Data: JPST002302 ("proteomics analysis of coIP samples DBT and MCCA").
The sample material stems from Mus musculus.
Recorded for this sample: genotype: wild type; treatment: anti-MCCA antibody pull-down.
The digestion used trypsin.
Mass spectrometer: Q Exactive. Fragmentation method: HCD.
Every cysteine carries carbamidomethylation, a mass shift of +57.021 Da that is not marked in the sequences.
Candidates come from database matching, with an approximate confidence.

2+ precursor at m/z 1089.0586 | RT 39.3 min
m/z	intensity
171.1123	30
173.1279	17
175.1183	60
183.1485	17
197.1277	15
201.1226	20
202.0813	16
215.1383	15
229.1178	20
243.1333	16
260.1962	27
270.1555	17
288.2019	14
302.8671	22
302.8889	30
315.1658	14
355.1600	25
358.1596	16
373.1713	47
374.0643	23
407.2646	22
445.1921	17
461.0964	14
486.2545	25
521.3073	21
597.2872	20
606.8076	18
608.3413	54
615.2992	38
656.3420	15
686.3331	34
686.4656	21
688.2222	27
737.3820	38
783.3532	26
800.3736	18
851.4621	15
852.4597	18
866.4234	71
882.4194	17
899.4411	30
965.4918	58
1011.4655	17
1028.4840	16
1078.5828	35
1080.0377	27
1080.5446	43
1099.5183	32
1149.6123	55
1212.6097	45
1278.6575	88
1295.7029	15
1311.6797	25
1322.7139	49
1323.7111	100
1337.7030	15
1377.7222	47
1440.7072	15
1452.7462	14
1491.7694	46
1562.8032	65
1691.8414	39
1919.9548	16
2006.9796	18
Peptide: [Acetyl]-KSDLEANVEALVEESNFLK 0.90
Calculated mass: 2176.0899 Da
Precursor mass error: +5.8 ppm
Matched intensity: 73%
Cleavages seen: 17 of 18
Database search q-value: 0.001
Measured neutral mass: 2176.103 Da
Stretches of unproven order: L18-K19
Fragment ions: {"b1": 171.1123, "int(DL-28)": 201.1226, "int(SN)": 202.0813, "int(LE-28)": 215.1383, "int(DL)": 229.1178, "int(LE)": 243.1333, "y2": 260.1962, "b3-18": 355.1600, "int(DLE)": 358.1596, "b3": 373.1713, "y3": 407.2646, "int(SDLE)": 445.1921, "b4": 486.2545, "y4": 521.3073, "b5-18": 597.2872, "b11^2": 606.8076, "y5": 608.3413, "b5": 615.2992, "b12^2": 656.3420, "b6": 686.3331, "y6": 737.3820, "b7-17": 783.3532, "b7": 800.3736, "y7": 866.4234, "b8-17": 882.4194, "b8": 899.4411, "y8": 965.4918, "b9-17": 1011.4655, "b9": 1028.4840, "y9": 1078.5828, "parent-18^2": 1080.0377, "parent-17^2": 1080.5446, "b10": 1099.5183, "y10": 1149.6123, "b11": 1212.6097, "y11": 1278.6575, "b12": 1311.6797, "y12": 1377.7222, "b13": 1440.7072, "y13": 1491.7694, "y14": 1562.8032, "y15": 1691.8414, "y17": 1919.9548, "y18": 2006.9796}